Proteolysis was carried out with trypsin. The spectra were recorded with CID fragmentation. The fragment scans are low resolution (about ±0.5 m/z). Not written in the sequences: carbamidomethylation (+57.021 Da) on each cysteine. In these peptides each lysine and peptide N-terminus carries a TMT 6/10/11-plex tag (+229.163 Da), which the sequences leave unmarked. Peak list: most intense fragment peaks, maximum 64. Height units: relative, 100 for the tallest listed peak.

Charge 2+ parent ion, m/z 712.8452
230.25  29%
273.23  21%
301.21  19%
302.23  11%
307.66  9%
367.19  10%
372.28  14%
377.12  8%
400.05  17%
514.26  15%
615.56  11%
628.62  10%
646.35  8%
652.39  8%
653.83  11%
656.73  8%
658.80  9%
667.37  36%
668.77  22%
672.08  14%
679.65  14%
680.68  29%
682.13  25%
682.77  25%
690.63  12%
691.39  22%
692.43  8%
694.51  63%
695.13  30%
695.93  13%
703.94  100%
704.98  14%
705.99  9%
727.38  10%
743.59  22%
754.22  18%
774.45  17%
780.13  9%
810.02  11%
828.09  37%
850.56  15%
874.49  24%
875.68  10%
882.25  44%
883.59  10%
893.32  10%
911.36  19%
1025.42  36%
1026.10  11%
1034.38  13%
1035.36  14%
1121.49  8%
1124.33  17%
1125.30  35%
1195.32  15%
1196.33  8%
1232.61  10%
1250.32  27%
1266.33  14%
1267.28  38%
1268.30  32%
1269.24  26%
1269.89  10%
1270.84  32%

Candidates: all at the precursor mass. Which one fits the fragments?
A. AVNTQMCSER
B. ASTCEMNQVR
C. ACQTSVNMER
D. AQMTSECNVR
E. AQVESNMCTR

A fits best. Matched b and y ions per candidate: 14 for A, 3 for B, 5 for C, 3 for D and 3 for E.

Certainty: 99%
Fragment ions: y5 = 682.13, y7 = 911.36, y8 = 1025.42, b1 = 301.21, b3 = 514.26, b6 = 874.49, b7 = 1034.38, b8 = 1121.49, y7-H2O = 893.32, b9-H2O = 1232.61, a1 = 273.23, a2 = 372.28, precursor-H2O^2 = 703.94, b6 13C = 875.68